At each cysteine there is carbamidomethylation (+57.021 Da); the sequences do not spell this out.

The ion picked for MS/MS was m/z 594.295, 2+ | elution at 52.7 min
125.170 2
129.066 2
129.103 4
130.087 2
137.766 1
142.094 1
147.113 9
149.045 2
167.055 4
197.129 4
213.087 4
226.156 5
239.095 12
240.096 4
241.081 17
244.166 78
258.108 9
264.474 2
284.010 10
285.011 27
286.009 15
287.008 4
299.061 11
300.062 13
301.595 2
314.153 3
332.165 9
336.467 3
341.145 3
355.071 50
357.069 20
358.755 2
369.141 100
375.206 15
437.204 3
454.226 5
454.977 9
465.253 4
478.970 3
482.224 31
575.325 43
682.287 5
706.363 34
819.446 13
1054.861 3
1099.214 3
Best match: [Gln->pyro-Glu]-QEQLMSLMPK (very strong)
Chemical formula: C51H86N12O16S2 | Explained intensity: 65% | Backbone bonds with an ion: 7 of 9 | Protein match: Transmembrane protein 59 (TMEM59, Q9BXS4) | Position in protein: 128-137 | Measured neutral mass: 1186.575 Da
Peaks accounted for:
125.170 2 ?
129.066 2 ?
129.103 4 y1-H2O
130.087 2 y1-NH3
137.766 1 ?
142.094 1 ?
147.113 9 y1
149.045 2 ?
167.055 4 ?
197.129 4 ?
213.087 4 a2
226.156 5 y2-H2O
239.095 12 ?
240.096 4 internal EQ-H2O
241.081 17 b2
244.166 78 y2
258.108 9 internal EQ
264.474 2 ?
284.010 10 ?
285.011 27 ?
286.009 15 ?
287.008 4 ?
299.061 11 ?
300.062 13 ?
301.595 2 ?
314.153 3 internal LMS-H2O
332.165 9 internal LMS
336.467 3 ?
341.145 3 a3
355.071 50 ?
357.069 20 ?
358.755 2 ?
369.141 100 b3
375.206 15 y3
437.204 3 ?
454.226 5 a4
454.977 9 ?
465.253 4 y8-H2O^2
478.970 3 ?
482.224 31 b4
575.325 43 y5
682.287 5 b6-H2O
706.363 34 y6
819.446 13 y7
1054.861 3 ?
1099.214 3 ?

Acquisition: Organism: Homo sapiens. The digestion used trypsin. Method used for fragmentation: HCD.